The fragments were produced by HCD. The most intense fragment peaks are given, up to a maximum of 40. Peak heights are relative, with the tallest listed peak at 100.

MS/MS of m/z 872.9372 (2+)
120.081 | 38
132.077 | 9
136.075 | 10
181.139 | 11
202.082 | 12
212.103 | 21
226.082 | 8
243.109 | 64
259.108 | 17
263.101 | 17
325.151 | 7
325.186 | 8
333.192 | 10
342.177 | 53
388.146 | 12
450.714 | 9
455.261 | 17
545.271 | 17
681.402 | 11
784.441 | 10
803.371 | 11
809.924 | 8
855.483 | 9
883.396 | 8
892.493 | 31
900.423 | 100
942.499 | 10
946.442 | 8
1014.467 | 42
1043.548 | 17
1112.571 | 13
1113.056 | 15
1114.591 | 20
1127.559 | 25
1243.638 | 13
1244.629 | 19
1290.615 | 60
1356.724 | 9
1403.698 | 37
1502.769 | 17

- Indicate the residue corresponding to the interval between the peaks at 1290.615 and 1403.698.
  The difference is 113.083, which corresponds to leucine or isoleucine (L/I), residue mass 113.084.

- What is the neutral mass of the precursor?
  Applying (m/z − 1.00728) × 2 yields 1743.860 Da.

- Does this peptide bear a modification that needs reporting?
  Yes, the following: carbamidomethylation on C13.

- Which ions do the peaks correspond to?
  {"803.37": "y6", "900.42": "y7 +P", "450.71": "y7 2+", "1014.47": "y8 +N", "1127.56": "y9 +L", "1290.62": "y10 +Y", "1403.70": "y11 +I", "1502.77": "y12 +V", "243.11": "b2 +NQ", "342.18": "b3 +V", "455.26": "b4 +I", "942.50": "b8", "883.40": "y7-NH3", "226.08": "b2-NH3", "325.15": "b3-NH3", "212.10": "int NP", "325.19": "int LNP", "136.08": "immonium Y"}

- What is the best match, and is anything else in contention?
  NQVIYLNPPIEEC[Carbamidomethyl]R
Estimated confidence: 99%

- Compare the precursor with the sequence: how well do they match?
  theoretical_mz=872.9380; error=-0.9 ppm.